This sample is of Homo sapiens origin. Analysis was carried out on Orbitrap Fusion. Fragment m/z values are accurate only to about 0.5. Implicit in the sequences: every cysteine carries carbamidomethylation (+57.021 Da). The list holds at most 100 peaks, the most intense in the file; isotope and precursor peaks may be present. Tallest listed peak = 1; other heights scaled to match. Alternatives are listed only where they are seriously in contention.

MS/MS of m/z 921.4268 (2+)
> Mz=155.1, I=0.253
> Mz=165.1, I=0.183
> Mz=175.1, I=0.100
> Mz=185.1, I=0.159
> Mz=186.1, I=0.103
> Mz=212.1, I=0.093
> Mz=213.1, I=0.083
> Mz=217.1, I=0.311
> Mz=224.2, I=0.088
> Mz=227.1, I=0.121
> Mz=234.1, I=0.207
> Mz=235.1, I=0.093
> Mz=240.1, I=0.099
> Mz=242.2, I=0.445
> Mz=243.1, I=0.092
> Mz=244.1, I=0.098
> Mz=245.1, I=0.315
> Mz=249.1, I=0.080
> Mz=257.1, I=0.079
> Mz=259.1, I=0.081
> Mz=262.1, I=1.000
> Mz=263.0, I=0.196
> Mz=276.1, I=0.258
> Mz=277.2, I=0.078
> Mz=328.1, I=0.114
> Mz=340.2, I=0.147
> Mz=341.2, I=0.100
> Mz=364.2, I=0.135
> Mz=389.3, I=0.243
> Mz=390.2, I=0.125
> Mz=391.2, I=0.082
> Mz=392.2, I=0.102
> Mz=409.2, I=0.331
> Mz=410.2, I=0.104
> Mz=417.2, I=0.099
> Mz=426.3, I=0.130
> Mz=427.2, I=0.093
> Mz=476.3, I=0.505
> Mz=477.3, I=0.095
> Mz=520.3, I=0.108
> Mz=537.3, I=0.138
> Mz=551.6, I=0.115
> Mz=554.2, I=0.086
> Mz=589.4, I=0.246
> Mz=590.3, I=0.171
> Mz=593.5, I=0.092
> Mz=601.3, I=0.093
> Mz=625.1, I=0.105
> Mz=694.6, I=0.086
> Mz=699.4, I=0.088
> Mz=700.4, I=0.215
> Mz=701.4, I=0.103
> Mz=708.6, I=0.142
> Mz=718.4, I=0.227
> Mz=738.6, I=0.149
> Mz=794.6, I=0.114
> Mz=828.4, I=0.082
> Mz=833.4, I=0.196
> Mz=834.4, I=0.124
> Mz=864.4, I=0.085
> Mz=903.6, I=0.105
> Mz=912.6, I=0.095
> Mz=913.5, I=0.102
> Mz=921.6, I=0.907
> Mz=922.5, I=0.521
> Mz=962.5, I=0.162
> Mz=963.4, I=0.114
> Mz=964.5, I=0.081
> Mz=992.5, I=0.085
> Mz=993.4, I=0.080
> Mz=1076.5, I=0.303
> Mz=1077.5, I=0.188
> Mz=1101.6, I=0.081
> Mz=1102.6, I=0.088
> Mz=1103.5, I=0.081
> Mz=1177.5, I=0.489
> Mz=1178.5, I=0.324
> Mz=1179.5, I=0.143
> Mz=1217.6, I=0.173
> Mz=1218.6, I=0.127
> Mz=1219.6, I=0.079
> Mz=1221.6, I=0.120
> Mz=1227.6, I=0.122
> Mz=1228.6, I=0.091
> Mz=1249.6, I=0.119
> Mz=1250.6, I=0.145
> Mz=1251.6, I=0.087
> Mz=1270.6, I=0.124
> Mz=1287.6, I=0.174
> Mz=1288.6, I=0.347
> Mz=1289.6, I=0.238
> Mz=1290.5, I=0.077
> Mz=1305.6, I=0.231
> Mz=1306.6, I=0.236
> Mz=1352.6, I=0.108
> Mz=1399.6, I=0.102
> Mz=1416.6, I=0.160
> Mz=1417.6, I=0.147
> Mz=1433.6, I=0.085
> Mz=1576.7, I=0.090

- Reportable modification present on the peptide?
  Yes, it carries a heavy SILAC label on K15.

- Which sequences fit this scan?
  FNFQQTNEDELSFSK[Label:13C(6)15N(2)], probability 99%

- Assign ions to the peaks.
  y_1	155.1
y_2-H2O	224.2
a_2	234.1
y_2	242.2
b_2-H2O	244.1
b_2-NH3	245.1
b_2	262.1
y_3	389.3
b_3-NH3	392.2
b_3	409.2
b_3 isotope	410.2
y_4	476.3
y_4 isotope	477.3
b_4-NH3	520.3
b_4	537.3
y_5	589.4
y_6-H2O	700.4
y_6	718.4
y_7	833.4
y_7 isotope	834.4
prec-H2O 2+	912.6
y_8	962.5
y_8 isotope	963.4
y_9	1076.5
y_9 isotope	1077.5
y_10	1177.5
y_10 isotope	1178.5
y_11-H2O	1287.6
y_11-NH3	1288.6
y_11-NH3 isotope	1289.6
y_11	1305.6
y_11 isotope	1306.6
y_12-NH3	1416.6
y_12-NH3 isotope	1417.6
y_12	1433.6

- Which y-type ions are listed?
  y1, y2, y3, y4, y5, y6, y7, y8, y9, y10, y11 and y12.

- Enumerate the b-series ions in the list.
  b2, b3 and b4.

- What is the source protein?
  Rho guanine nucleotide exchange factor 7 (ARHGEF7, Q14155), residues 193 to 207.

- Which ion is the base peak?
  m/z 262.1: b_2, the first 2 residues (FN), charge 1+.